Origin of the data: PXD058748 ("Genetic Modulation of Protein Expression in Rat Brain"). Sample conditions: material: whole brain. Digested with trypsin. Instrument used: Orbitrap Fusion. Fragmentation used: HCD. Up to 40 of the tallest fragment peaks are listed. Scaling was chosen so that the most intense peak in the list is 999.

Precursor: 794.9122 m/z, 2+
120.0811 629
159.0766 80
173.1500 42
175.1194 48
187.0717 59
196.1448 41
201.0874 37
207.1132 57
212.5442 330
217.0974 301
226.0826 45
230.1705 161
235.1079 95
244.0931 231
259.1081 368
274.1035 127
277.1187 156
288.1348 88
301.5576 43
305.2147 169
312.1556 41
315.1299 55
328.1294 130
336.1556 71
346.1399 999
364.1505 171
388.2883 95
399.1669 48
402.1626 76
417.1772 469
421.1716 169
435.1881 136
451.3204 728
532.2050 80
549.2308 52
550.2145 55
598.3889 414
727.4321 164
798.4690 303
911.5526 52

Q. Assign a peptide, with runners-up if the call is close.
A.
- [Acetyl]-SFSADQIAEFK[TMTpro]: confident, 99%

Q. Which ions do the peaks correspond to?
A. immonium F at 120.08, SA internal at 159.08, AD internal at 187.07, AE internal at 201.09, FS-CO internal at 207.11, FS-H2O internal at 217.10, FS internal at 235.11, DQ internal at 244.09, b2-H2O at 259.11, SAD internal at 274.10, b2 at 277.12, whole tag at 305.21, ADQ internal at 315.13, a3 at 336.16, b3-H2O at 346.14, b3 at 364.15, SADQ internal at 402.16, b4-H2O at 417.18, FSAD internal at 421.17, b4 at 435.19, y1 at 451.32, b5-H2O at 532.21, b5 at 550.21, y2 at 598.39, y3 at 727.43, y4 at 798.47, y5 at 911.55

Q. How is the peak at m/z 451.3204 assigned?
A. The peak at m/z 451.3204 is y1: the last residue (K), charge 1+.